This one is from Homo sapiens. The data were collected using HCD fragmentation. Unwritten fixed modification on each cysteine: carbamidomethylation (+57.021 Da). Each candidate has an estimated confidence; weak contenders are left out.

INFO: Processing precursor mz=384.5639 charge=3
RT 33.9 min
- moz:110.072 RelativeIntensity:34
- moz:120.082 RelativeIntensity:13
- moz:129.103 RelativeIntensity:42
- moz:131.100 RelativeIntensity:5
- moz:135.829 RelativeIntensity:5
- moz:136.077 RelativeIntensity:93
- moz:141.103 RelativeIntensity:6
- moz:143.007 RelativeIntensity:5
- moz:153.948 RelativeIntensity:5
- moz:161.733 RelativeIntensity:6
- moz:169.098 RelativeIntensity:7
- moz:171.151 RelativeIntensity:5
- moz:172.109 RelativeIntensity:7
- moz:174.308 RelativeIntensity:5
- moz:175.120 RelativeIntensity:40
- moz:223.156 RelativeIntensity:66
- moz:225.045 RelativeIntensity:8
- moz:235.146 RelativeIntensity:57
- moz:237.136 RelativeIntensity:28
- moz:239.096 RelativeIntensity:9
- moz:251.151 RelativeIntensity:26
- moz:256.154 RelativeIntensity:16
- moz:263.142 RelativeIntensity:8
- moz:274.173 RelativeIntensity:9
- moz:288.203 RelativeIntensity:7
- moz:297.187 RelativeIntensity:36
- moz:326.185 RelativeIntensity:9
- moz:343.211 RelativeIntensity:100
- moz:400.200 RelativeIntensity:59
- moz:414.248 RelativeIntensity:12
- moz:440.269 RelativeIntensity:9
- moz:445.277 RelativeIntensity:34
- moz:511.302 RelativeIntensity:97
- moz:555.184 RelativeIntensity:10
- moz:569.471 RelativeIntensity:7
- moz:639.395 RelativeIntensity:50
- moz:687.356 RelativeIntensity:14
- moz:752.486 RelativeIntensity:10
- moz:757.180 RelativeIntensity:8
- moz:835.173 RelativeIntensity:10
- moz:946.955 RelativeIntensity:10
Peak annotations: Imm-H 110.072, Imm-Y 136.077, internal PA-CO 141.103, internal PA 169.098, y3++ 172.109, y1 175.120, internal HI-CO 223.156, a2 235.146, internal VH 237.136, internal HI 251.151, y5++ 256.154, b2 263.142, y8+++ 297.187, y3-NH3 326.185, y3 343.211, b3 400.200, y4 414.248, y8++ 445.277, y5 511.302, y6 639.395, y7 752.486
Peptide: YVHIKPAPAR (near certain, 99%)
Formula: C54H86N16O12 | Calculated monoisotopic mass: 1150.6611 Da | Error: +7.6 ppm | Protein match: F-BAR domain only protein 1 (FCHO1, O14526) | Measured neutral mass: 1150.670 Da